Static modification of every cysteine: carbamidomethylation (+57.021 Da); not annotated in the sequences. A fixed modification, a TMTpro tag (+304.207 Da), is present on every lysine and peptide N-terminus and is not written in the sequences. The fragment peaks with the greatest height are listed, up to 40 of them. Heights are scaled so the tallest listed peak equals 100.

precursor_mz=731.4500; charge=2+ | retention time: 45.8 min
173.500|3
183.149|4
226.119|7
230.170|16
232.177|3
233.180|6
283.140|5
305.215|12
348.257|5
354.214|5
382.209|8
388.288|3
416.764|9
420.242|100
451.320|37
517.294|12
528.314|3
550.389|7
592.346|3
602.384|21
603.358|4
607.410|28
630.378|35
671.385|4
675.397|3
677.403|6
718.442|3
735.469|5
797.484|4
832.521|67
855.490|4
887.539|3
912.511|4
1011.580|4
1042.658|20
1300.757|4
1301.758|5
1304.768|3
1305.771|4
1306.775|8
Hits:
  DPLPQGVK (99%)
Modifications: only the fixed ones
Molecular formula: C54[13C]14H114N12[15N]4O18
Theoretical neutral mass: 1460.8848 Da
Error: +0.4 ppm
Source protein: Paralemmin-1 (Palm, Q920Q0)
Measured neutral mass: 1460.885 Da
Peaks accounted for:
173.500|3 = unknown
183.149|4 = unknown
226.119|7 = int. PQ
230.170|16 = unknown
232.177|3 = unknown
233.180|6 = unknown
283.140|5 = int. PQG
305.215|12 = intact tag
348.257|5 = unknown
354.214|5 = unknown
382.209|8 = int. PQGV
388.288|3 = unknown
416.764|9 = y5^2
420.242|100 = b1
451.320|37 = y1
517.294|12 = b2
528.314|3 = unknown
550.389|7 = y2
592.346|3 = int. PLPQGV
602.384|21 = a3
603.358|4 = unknown
607.410|28 = y3
630.378|35 = b3
671.385|4 = unknown
675.397|3 = unknown
677.403|6 = unknown
718.442|3 = y4-NH3
735.469|5 = y4
797.484|4 = unknown
832.521|67 = y5
855.490|4 = b5
887.539|3 = unknown
912.511|4 = b6
1011.580|4 = b7
1042.658|20 = y7
1300.757|4 = unknown
1301.758|5 = unknown
1304.768|3 = unknown
1305.771|4 = unknown
1306.775|8 = unknown

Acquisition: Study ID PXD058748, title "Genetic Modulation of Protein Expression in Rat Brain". This one is from Rattus norvegicus. Recorded for this sample: material: whole brain. Digested with trypsin. Fragmentation by HCD; spectra measured on Orbitrap Fusion.